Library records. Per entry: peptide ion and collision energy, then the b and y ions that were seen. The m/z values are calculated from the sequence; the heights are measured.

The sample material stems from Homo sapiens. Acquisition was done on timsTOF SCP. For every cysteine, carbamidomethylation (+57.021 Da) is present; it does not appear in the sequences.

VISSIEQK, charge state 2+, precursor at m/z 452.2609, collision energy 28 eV
-----
275.171 | 64.1 = y2
300.192 | 27.9 = b3
404.214 | 59.8 = y3
517.298 | 100.0 = y4
604.330 | 96.9 = y5
691.362 | 75.2 = y6
757.409 | 5.2 = b7
804.446 | 57.2 = y7
-----

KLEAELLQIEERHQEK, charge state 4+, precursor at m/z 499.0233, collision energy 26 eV
-----
286.158 | 30.8 = b5(2+)
371.229 | 18.2 = b3
404.214 | 18.2 = y3
413.712 | 34.1 = y6(2+)
442.266 | 47.7 = b4
478.233 | 43.5 = y7(2+)
534.775 | 46.1 = y8(2+)
541.273 | 26.0 = y4
571.309 | 38.3 = b5
598.805 | 100.0 = y9(2+)
655.347 | 42.8 = y10(2+)
684.393 | 43.2 = b6
711.889 | 29.9 = y11(2+)
797.477 | 30.5 = b7
811.928 | 35.1 = y13(2+)
826.417 | 15.9 = y6
925.535 | 5.2 = b8
955.459 | 10.7 = y7
1068.543 | 16.2 = y8
-----

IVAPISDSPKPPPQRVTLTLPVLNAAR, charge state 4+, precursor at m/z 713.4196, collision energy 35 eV
-----
370.724 | 14.6 = y7(2+)
431.236 | 93.1 = y4
544.320 | 90.3 = y5
714.398 | 100.0 = b14(2+)
740.441 | 50.0 = y7
824.996 | 52.8 = y15(2+)
853.525 | 55.6 = y8
986.097 | 56.9 = y18(2+)
1034.623 | 59.7 = y19(2+)
-----

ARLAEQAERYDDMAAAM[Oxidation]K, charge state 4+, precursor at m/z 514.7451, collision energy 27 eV
-----
218.615 | 31.8 = y4(2+)
254.133 | 30.7 = y5(2+)
294.148 | 27.5 = y2
335.188 | 10.1 = b6(2+)
341.230 | 19.0 = b3
365.185 | 15.8 = y3
412.267 | 16.9 = b4
436.222 | 90.4 = y4
507.260 | 50.6 = y5
541.309 | 30.4 = b5
594.810 | 21.1 = b10(2+)
638.300 | 13.7 = y6
652.323 | 28.8 = b11(2+)
658.784 | 17.8 = y11(2+)
669.368 | 35.5 = b6
694.303 | 25.2 = y12(2+)
709.837 | 100.0 = b12(2+)
753.327 | 15.1 = y7
758.332 | 22.9 = y13(2+)
775.357 | 27.0 = b13(2+)
810.875 | 25.2 = b14(2+)
846.394 | 17.2 = b15(2+)
869.448 | 18.8 = b8
-----

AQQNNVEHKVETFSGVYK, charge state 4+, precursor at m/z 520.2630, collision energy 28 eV
-----
310.176 | 65.1 = y2
328.162 | 86.0 = b3
350.687 | 95.4 = y6(2+)
466.266 | 68.2 = y4
553.298 | 45.0 = y5
647.843 | 72.9 = y11(2+)
655.316 | 83.7 = b6
700.366 | 64.4 = y6
712.364 | 92.2 = y12(2+)
761.899 | 100.0 = y13(2+)
801.414 | 42.6 = y7
835.400 | 80.6 = b15(2+)
875.942 | 56.6 = y15(2+)
884.934 | 7.0 = b16(2+)
930.457 | 39.5 = y8
1029.525 | 95.4 = y9
-----

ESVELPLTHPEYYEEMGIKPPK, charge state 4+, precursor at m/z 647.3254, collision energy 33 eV
-----
217.082 | 55.7 = b2
316.150 | 65.8 = b3
341.218 | 64.6 = y3
385.733 | 83.5 = y7(2+)
445.193 | 7.0 = b4
469.313 | 79.7 = y4
514.776 | 98.7 = y9(2+)
558.277 | 50.0 = b5
582.397 | 45.6 = y5
596.308 | 79.7 = y10(2+)
639.419 | 27.2 = y6
698.343 | 88.0 = b12(2+)
742.361 | 57.0 = y12(2+)
770.459 | 45.6 = y7
790.887 | 62.6 = y13(2+)
899.502 | 51.9 = y8
966.482 | 29.1 = y16(2+)
1015.009 | 100.0 = y17(2+)
1191.608 | 48.7 = y10
-----

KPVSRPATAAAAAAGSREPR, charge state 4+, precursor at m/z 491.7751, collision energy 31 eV
-----
272.172 | 44.0 = y2
386.707 | 36.3 = y7(2+)
401.214 | 24.1 = y3
412.255 | 22.2 = b4
422.225 | 26.3 = y8(2+)
454.769 | 43.8 = b9(2+)
457.744 | 56.8 = y9(2+)
493.262 | 36.3 = y10(2+)
528.781 | 100.0 = y11(2+)
557.315 | 23.5 = y4
564.299 | 36.8 = y12(2+)
568.357 | 18.0 = b5
614.823 | 35.4 = y13(2+)
644.347 | 29.4 = y5
650.342 | 17.7 = y14(2+)
698.868 | 42.4 = y15(2+)
772.406 | 23.8 = y7
843.443 | 17.5 = y8
914.480 | 12.5 = y9
979.568 | 17.2 = b10
985.517 | 22.4 = y10
1050.605 | 13.3 = b11
1228.639 | 16.9 = y13
-----

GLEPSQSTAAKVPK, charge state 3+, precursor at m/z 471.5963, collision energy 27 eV
-----
244.166 | 45.8 = y2
300.155 | 26.9 = b3
307.205 | 45.1 = y6(2+)
343.234 | 39.4 = y3
357.729 | 40.1 = y7(2+)
397.208 | 34.4 = b4
465.274 | 34.0 = y9(2+)
471.329 | 26.9 = y4
484.240 | 21.2 = b5
508.790 | 74.8 = y10(2+)
542.366 | 35.0 = y5
557.317 | 100.0 = y11(2+)
612.299 | 23.9 = b6
613.403 | 48.8 = y6
621.838 | 27.3 = y12(2+)
714.451 | 64.6 = y7
800.378 | 33.3 = b8
801.483 | 25.6 = y8
929.541 | 34.0 = y9
1016.573 | 30.6 = y10
1113.626 | 8.1 = y11
-----

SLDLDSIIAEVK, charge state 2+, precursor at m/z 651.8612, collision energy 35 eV
-----
201.123 | 10.5 = b2
246.181 | 10.8 = y2
316.150 | 100.0 = b3
375.224 | 18.2 = y3
429.234 | 28.3 = b4
446.261 | 50.9 = y4
544.261 | 49.9 = b5
559.345 | 30.5 = y5
631.293 | 7.7 = b6
672.429 | 13.7 = y6
744.377 | 9.8 = b7
759.461 | 32.6 = y7
857.461 | 9.8 = b8
874.488 | 66.0 = y8
928.499 | 6.0 = b9
987.572 | 33.4 = y9
1102.599 | 55.2 = y10
1215.683 | 3.4 = y11
-----